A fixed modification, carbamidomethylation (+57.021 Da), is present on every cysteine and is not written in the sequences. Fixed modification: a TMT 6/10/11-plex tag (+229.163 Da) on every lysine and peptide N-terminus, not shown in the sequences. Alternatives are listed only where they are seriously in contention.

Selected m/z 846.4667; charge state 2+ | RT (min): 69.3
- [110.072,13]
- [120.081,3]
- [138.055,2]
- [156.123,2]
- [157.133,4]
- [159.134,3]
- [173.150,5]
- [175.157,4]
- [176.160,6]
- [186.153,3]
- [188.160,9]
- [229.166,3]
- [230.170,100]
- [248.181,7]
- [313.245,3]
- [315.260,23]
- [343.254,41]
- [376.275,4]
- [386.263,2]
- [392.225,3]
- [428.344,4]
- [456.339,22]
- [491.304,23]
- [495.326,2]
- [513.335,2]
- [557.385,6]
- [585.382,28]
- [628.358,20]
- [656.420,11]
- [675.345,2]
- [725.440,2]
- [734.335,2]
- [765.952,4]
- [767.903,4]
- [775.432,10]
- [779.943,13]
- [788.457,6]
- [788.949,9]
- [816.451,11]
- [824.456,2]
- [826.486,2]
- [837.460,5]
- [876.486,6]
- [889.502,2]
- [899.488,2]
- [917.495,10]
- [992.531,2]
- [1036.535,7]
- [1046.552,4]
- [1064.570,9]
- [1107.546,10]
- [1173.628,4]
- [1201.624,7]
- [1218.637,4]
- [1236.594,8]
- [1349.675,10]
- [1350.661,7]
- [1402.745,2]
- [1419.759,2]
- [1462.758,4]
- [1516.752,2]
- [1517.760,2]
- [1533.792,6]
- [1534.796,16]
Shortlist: {"LLEACTFHKD": "very strong"}
Mods: only the fixed ones
Chemical formula: C70[13C]8H124N16[15N]2O21S
Bonds covered: 9 of 9
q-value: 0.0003
From protein: Serotransferrin (TF, A0ABI7XZV6)
Residues: 699-708
Order not fixed by the main ion series: none
Assigned peaks:
mz,ion
230.17,cleaved tag
343.25,b1
585.38,b3
315.26,a1
491.30,y2
456.34,b2
628.36,y3
779.94,b9++
110.07,imm. H
656.42,b4
816.45,b5
917.50,b6
1349.68,y9
1107.55,y7
775.43,y4
1064.57,b7
1236.59,y8
1201.62,b8
557.39,a3
788.46,a5
876.49,y5
837.46,precursor-H2O++
1046.55,b7-H2O
1173.63,a8
428.34,a2
120.08,imm. F
899.49,b6-H2O
889.50,a6
495.33,internal HK
675.35,y9++

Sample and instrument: The analysed material came from Felis catus. Proteins were cut into peptides with trypsin. Which instrument? Q Exactive.